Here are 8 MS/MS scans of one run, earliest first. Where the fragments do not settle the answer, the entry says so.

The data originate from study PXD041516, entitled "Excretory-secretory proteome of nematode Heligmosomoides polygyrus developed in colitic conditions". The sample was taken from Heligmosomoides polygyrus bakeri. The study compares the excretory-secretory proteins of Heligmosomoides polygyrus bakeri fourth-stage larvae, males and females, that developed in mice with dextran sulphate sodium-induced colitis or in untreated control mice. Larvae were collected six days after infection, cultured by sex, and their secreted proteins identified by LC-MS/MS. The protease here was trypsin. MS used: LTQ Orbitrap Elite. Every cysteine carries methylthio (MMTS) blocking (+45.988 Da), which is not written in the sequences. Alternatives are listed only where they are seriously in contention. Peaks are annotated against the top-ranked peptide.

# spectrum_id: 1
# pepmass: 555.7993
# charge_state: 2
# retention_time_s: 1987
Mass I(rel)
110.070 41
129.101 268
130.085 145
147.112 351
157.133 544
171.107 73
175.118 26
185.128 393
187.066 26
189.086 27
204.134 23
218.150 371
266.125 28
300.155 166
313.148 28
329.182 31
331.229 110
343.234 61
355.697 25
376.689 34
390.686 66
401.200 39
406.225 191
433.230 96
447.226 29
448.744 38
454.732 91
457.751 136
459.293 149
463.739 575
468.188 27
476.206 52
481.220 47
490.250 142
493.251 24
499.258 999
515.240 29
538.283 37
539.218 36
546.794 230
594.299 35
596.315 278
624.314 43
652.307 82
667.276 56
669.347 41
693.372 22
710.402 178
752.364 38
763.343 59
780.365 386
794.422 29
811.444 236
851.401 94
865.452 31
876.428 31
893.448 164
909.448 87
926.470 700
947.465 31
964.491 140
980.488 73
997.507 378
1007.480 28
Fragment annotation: immonium H at 110.070, y1-18 at 129.101, y1-17 at 130.085, y1 at 147.112, a2 at 157.133, b2 at 185.128, y2 at 218.150, int(HQ) at 266.125, b3 at 300.155, y6^2 at 355.697, b7^2 at 390.686, b4 at 401.200, y7^2 at 406.225, b8^2 at 447.226, y8-18^2 at 454.732, y4 at 459.293, y8^2 at 463.739, y9-18^2 at 490.250, int(NHQI) at 493.251, y9^2 at 499.258, precursor-18^2 at 546.794, a6 at 624.314, b6 at 652.307, y6-17 at 693.372, y6 at 710.402, a7 at 752.364, b7-17 at 763.343, b7 at 780.365, y7-17 at 794.422, y7 at 811.444, a8 at 865.452, b8-17 at 876.428, b8 at 893.448, y8-17 at 909.448, y8 at 926.470, b9-17 at 947.465, b9 at 964.491, y9-17 at 980.488, y9 at 997.507
Peptide call: LADTNHQIAK
ID confidence: 0.99
Monoisotopic mass: 1109.5829 Da | Error: +1.0 ppm | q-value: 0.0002 | Protein: thioredoxin-dependent peroxiredoxin (HPBE_LOCUS24496, A0A183GP77) | Precursor neutral mass: 1109.584 Da

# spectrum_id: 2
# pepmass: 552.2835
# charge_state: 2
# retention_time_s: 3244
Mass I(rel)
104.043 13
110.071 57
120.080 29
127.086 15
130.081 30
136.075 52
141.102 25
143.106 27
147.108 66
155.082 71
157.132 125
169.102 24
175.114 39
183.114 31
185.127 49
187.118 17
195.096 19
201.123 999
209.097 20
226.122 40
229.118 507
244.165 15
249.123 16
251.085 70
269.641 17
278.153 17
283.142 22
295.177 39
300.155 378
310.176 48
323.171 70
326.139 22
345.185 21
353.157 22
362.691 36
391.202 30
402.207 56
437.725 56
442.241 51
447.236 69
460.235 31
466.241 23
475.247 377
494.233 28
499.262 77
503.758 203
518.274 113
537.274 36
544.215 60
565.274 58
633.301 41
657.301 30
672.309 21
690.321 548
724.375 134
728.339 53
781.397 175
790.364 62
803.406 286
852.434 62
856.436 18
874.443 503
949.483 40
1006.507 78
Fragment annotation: immonium H at 110.071, immonium Y at 136.075, a2 at 201.123, b2 at 229.118, b3 at 300.155, y2 at 310.176, y7^2 at 402.207, y8^2 at 437.725, y3 at 447.236, y4 at 518.274, y5 at 633.301, y6-18 at 672.309, y6 at 690.321, y7 at 803.406, y8-18 at 856.436, y8 at 874.443
Peptide call: DIAIGDAHYK as its M+1 isotope
ID confidence: 0.99
Monoisotopic mass: 1101.5455 Da | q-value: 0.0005 | Protein: Cytoplasmic aconitate hydratase (HPBE_LOCUS6365, A0A3P8ATS3) | Precursor neutral mass: 1102.552 Da (M+1 peak)

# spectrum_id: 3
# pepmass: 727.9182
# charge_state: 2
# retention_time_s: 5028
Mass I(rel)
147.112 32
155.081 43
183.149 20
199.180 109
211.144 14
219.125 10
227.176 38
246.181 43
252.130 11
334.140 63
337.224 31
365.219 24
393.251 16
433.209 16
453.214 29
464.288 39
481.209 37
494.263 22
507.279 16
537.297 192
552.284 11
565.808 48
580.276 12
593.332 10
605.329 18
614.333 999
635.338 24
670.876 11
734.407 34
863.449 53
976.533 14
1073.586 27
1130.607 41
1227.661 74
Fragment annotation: y1 at 147.112, int(PG) at 155.081, int(IP-28) at 183.149, a2 at 199.180, int(IP) at 211.144, b2 at 227.176, y2 at 246.181, int(IPGP) at 365.219, int(PGPIE) at 494.263, y5 at 507.279, y10^2 at 537.297, y11^2 at 565.808, int(PGPIEV) at 593.332, y12-18^2 at 605.329, y12^2 at 614.333, y6 at 635.338, y13^2 at 670.876, y7 at 734.407, y8 at 863.449, y9 at 976.533, y10 at 1073.586, y11 at 1130.607, y12 at 1227.661
Peptide call: LIPGPIEVQSSSVK as its M+1 isotope
ID confidence: 0.99
Monoisotopic mass: 1452.8188 Da | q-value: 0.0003 | Protein: ZP domain-containing protein (HPBE_LOCUS6193, A0A3P7Y3L6) | Precursor neutral mass: 1453.822 Da (M+1 peak)

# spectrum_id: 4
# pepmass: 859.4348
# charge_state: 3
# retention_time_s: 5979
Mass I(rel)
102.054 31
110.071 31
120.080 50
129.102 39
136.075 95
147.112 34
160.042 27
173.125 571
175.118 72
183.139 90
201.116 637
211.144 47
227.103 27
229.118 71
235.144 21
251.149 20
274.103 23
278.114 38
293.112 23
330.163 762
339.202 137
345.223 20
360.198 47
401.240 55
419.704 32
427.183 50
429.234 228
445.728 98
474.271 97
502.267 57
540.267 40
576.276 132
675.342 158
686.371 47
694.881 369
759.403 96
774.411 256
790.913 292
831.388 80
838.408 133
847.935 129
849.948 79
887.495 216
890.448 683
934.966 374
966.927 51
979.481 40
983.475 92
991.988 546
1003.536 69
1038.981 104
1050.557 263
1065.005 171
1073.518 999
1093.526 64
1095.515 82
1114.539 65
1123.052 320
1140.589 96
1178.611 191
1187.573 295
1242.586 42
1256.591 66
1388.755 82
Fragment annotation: immonium E at 102.054, immonium H at 110.071, immonium F at 120.080, immonium Y at 136.075, y1 at 175.118, int(IP) at 211.144, int(EV) at 229.118, int(IH) at 251.149, int(YN) at 278.114, b3 at 330.163, a4 at 401.240, b4 at 429.234, y8^2 at 445.728, y9^2 at 502.267, y14^2 at 790.913, y15^2 at 847.935, y8 at 890.448, y17^2 at 934.966, y18-17^2 at 983.475, y18^2 at 991.988, y9 at 1003.536, y19-17^2 at 1065.005, y19^2 at 1073.518, y20-17^2 at 1114.539, y20^2 at 1123.052, y10 at 1140.589, y21^2 at 1187.573
Peptide call: SIEVYNSSNPTEIHIPGFDNGKR as its M+2 isotope
ID confidence: 0.90
Monoisotopic mass: 2573.2510 Da | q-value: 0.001 | Protein: Galectin (HPBE_LOCUS24839, A0A183GQ70) | Precursor neutral mass: 2575.283 Da (M+2 peak)

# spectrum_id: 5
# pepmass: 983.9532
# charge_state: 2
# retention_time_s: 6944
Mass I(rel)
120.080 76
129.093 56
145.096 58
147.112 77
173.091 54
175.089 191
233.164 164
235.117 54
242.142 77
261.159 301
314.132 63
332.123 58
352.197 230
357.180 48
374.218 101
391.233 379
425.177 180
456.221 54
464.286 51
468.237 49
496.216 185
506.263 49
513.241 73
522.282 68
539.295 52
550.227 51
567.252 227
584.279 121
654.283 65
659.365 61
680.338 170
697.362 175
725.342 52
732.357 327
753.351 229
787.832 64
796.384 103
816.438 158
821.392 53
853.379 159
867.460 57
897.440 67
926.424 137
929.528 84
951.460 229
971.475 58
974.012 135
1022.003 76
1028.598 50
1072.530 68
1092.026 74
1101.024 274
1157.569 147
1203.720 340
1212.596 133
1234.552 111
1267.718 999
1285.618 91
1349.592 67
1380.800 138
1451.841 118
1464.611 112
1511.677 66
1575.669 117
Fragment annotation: immonium F at 120.080, y1 at 147.112, a2 at 233.164, b2 at 261.159, y3 at 391.233, y4 at 506.263, y6 at 732.357, y13-18^2 at 787.832, y14^2 at 853.379, y8 at 926.424, precursor-64^2 at 951.460, b10 at 1234.552, y11 at 1349.592, y12 at 1464.611, b13-64 at 1511.677, b13 at 1575.669
Peptide call: LFLQDFM(ox)EGHPEDPFK as its M+1 isotope
ID confidence: 0.99
Monoisotopic mass: 1964.8979 Da | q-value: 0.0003 | Precursor neutral mass: 1965.892 Da (M+1 peak)

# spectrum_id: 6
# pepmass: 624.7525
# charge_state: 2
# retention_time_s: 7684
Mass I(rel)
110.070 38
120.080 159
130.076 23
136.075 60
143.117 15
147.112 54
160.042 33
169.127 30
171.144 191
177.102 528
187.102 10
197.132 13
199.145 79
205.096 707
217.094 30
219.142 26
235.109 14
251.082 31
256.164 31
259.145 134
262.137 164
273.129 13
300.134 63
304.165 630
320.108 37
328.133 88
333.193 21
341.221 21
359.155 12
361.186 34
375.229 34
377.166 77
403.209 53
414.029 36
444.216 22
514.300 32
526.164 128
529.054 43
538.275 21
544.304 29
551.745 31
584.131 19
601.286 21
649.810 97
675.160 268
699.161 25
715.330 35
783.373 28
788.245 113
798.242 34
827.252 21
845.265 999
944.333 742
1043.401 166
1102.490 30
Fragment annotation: immonium F at 120.080, y1 at 147.112, a2 at 177.102, int(VV) at 199.145, b2 at 205.096, int(VVG) at 256.164, y2 at 262.137, b3 at 304.165, int(GLC) at 320.108, y3-18 at 359.155, y3 at 377.166, int(CCD) at 414.029, y4 at 526.164, int(CCDD) at 529.054, y5 at 675.160, y6 at 788.245, y7-18 at 827.252, y7 at 845.265, y8 at 944.333, y9 at 1043.401
Peptide call: GFVVGLCCDDK as its M+1 isotope
ID confidence: 0.99
Monoisotopic mass: 1246.4855 Da | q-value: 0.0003 | Protein: BPTI/Kunitz inhibitor domain-containing protein (HPBE_LOCUS10356, A0A183FRB2) | Precursor neutral mass: 1247.490 Da (M+1 peak)

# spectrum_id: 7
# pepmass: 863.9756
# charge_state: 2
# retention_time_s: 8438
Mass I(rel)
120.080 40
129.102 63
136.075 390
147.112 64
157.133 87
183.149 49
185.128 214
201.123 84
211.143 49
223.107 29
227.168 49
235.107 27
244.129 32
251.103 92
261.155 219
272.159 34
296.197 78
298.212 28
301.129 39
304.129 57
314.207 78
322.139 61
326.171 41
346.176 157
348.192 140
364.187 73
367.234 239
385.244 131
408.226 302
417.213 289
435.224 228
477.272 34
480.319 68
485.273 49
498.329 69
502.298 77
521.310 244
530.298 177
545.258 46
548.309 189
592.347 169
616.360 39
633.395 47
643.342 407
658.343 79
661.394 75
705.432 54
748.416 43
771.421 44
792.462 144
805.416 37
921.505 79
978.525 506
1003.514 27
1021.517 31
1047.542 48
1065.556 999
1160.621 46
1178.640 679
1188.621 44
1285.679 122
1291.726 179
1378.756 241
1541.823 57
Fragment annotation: immonium F at 120.080, y1-18 at 129.102, immonium Y at 136.075, y1 at 147.112, a2 at 157.133, b2 at 185.128, int(SL) at 201.123, int(YS-28) at 223.107, int(AY) at 235.107, y2-17 at 244.129, int(YS) at 251.103, y2 at 261.155, int(SLA) at 272.159, int(SLL-18) at 296.197, int(LAL) at 298.212, int(AYS-18) at 304.129, int(SLL) at 314.207, int(AYS) at 322.139, int(YSL-18) at 346.176, b3 at 348.192, int(YSL) at 364.187, int(SLAL) at 385.244, y3 at 408.226, b4-18 at 417.213, b4 at 435.224, int(YSLL) at 477.272, y4 at 521.310, b5-18 at 530.298, b5 at 548.309, y5 at 592.347, a6 at 633.395, b6 at 661.394, y6 at 705.432, b7 at 748.416, y14^2 at 771.421, y7 at 792.462, y8 at 921.505, y9 at 978.525, b10-18 at 1003.514, b10 at 1021.517, y10-18 at 1047.542, y10 at 1065.556, y11-18 at 1160.621, y11 at 1178.640, y12 at 1291.726, y13 at 1378.756, y14 at 1541.823
Peptide call: LAYSLLSGESLALFNK as its M+1 isotope
ID confidence: 0.99
Monoisotopic mass: 1724.9349 Da | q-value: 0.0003 | Protein: DUF148 domain-containing protein (HPBE_LOCUS5814, A0A183FGL7) | Precursor neutral mass: 1725.937 Da (M+1 peak)

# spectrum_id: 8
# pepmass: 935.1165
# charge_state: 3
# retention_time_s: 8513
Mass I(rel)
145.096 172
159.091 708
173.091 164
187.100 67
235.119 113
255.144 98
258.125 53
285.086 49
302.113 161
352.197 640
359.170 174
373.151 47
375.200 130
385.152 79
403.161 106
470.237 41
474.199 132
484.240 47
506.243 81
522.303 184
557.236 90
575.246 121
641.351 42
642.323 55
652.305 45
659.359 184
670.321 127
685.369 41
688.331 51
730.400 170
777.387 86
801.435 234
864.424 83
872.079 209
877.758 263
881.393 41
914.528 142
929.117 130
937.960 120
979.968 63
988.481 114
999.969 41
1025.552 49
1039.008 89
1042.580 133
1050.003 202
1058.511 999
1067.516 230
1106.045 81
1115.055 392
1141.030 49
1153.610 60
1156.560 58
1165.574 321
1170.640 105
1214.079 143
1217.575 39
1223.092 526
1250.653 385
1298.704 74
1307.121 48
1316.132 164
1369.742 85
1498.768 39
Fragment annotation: none
Peptide call: no reliable match
Precursor neutral mass: 2802.328 Da